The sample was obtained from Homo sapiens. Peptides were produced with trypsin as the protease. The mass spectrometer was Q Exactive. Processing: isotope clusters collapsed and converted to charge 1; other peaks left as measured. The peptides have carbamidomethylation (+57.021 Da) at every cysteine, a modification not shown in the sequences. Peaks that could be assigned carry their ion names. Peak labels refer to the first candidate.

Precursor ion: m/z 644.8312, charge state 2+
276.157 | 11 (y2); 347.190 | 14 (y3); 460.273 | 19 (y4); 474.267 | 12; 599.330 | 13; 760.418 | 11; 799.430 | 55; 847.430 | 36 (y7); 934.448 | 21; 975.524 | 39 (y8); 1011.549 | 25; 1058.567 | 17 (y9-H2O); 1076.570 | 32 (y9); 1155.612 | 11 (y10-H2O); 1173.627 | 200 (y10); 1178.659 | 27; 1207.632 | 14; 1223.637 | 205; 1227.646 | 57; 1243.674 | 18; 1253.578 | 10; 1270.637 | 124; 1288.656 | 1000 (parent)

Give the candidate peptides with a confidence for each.
DPTKCNLLAEK, 99%

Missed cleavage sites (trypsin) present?
n = 1; after K4.

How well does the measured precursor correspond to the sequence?
m/z calculated: 644.8319. Resulting error: -1.1 ppm.